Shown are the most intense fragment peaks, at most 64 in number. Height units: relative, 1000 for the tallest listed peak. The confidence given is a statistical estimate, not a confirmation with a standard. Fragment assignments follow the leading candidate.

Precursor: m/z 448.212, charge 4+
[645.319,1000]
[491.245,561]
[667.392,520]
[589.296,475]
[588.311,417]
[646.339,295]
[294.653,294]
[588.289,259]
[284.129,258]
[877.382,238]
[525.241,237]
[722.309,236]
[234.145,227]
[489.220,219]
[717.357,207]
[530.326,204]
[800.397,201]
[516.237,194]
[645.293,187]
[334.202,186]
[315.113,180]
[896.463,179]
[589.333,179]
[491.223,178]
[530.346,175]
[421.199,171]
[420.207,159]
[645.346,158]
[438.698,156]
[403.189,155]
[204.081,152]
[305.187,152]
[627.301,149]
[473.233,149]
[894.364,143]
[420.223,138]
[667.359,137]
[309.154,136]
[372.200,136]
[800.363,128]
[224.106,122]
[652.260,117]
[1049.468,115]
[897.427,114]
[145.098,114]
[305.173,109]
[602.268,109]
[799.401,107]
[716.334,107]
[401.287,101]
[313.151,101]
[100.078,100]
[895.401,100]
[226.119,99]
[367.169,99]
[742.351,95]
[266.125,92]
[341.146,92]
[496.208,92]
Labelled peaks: 645.319 [y7+], 491.245 [y5+], 294.653 [y6++], 588.289 [y6+], 234.145 [y2+], 315.113 [b3-H2O+], 896.463 [y10+], 420.207 [y4+], 438.698 [b9-H2O++], 403.189 [y4-NH3+], 305.187 [y3+], 627.301 [y7-H2O+], 473.233 [y5-H2O+], 309.154 [PGPG internal], 800.363 [y17-H2O++], 145.098 [a2+], 799.401 [y9+], 226.119 [GAP internal], 266.125 [HGA internal], 341.146 [GPAD internal]
Call: ATC(+57.02)APQHGAPGPGPADASK
Probability: 0.90
Not ruled out: nothing close
Formula: C74H116N24O26S; Theoretical neutral mass: 1788.8213 Da; Matched intensity: 38%; Cleavages seen: 8 of 18; Organism: Homo sapiens; Neutral mass: 1788.819 Da; Residues whose order the peaks leave open: A1-A9, G11-P12, S18-K19

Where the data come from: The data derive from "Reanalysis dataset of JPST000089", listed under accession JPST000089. The sample originates from Homo sapiens. Recorded for this sample: strain: TIG-120; material: dermal fibroblast cells. Protease for the digest: trypsin. The spectra were recorded on TripleTOF 5600.